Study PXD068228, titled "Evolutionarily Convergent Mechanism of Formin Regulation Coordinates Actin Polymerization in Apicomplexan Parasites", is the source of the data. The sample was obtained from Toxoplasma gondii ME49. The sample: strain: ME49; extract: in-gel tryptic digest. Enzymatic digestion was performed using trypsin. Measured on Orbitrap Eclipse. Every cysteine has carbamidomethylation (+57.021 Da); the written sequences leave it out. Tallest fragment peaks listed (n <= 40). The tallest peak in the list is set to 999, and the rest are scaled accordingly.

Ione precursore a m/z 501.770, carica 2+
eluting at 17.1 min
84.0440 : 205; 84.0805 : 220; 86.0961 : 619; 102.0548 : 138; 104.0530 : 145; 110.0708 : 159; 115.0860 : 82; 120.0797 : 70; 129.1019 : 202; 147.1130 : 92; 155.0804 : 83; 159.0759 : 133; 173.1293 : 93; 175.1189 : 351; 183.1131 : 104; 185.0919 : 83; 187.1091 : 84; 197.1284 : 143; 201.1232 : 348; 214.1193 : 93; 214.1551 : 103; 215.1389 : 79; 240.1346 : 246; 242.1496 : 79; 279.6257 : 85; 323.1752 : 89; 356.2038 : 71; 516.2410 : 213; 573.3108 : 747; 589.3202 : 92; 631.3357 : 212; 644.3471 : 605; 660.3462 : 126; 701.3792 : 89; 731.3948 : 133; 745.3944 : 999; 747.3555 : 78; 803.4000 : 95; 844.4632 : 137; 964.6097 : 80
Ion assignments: {"175.1189": "y1 +R", "573.3108": "y5", "644.3471": "y6 +A", "745.3944": "y7 +T", "844.4632": "y8 +V", "159.0759": "b2 +AS", "240.1346": "b3-H2O", "173.1293": "internal VT-CO", "183.1131": "internal VT-H2O", "187.1091": "internal SV", "201.1232": "internal VT", "242.1496": "internal AGI", "86.0961": "imm L/I"}
Best match: ASVTAGINNR
Estimated confidence: 99%
Modifications: none
Explained intensity: 58%
Backbone bonds with an ion: 5 of 9
Source protein: signal-recognition-particle GTPase (TGME49_313100, A0A125YIZ8)
Residues: 54-63
Measured neutral mass: 1001.525 Da
Order taken from the database: A1-S2, G6-N9